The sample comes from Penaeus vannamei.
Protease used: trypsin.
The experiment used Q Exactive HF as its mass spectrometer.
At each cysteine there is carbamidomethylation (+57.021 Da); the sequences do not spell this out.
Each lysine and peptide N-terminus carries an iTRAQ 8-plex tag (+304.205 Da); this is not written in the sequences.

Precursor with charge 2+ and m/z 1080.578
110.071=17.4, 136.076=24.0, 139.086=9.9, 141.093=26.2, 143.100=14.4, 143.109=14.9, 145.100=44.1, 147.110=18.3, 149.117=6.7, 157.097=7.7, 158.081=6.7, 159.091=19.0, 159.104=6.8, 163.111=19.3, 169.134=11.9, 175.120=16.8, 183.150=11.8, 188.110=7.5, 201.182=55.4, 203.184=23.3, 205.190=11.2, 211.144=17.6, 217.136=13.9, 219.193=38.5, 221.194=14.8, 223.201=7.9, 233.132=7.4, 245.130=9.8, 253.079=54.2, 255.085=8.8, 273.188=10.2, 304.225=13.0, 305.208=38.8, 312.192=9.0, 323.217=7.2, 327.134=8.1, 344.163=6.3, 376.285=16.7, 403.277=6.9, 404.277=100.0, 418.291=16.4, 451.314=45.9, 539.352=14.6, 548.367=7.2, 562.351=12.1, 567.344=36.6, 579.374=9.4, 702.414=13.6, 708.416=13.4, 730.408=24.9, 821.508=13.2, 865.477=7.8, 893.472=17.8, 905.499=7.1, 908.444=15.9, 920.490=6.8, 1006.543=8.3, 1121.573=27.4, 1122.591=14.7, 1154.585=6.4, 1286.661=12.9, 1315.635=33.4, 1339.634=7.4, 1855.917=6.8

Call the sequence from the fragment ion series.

The 2+ precursor ion, m/z 1080.578, has neutral mass 2159.141 Da.

The y series goes from the C-terminus, and its starting value is water plus a proton (19.018):
y1 451.314: +432.296 = K(+304.21)
y2 579.374: +128.060 = Q
y3 708.416: +129.042 = E
y4 821.508: +113.092 = L/I
y? 1154.585: +333.077 = residues not identified by this step
Last y -> MH+ (whole peptide): 1005.56 = residues not identified by this step

With a proton (1.007) as the starting point, the b ladder from the N-terminus reads:
b1 404.277: +403.270 = V with the terminal +304.21
b2 567.344: +163.067 = Y
b3 730.408: +163.064 = Y
b4 893.472: +163.064 = Y
b5 1006.543: +113.071 = L/I
b6 1121.573: +115.030 = D
b? 1339.634: +218.061 = a gap that could be A + M(+15.99), or M + S

The steps fix VYYYLD<gap 218.061>LEQK, where a mass stands for residues that they leave open. L is written for L/I.

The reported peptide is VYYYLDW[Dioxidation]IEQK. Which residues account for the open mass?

218.061 Da is W[Dioxidation], whose residues add up to 218.069.
Peptide mass: 2159.140 Da (calculated).

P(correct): 90%
Marked peaks:
| m/z | ion |
|---|---|
| 451.31 | y1 |
| 579.37 | y2 |
| 708.42 | y3 |
| 821.51 | y4 |
| 1154.59 | y6 |
| 404.28 | b1 |
| 567.34 | b2 |
| 730.41 | b3 |
| 893.47 | b4 |
| 1006.54 | b5 |
| 1121.57 | b6 |
| 1339.63 | b7 |
| 562.35 | y2-NH3 |
| 376.29 | a1 |
| 539.35 | a2 |
| 702.41 | a3 |
| 136.08 | Y immonium |
| 159.09 | W immonium |
| 305.21 | whole tag |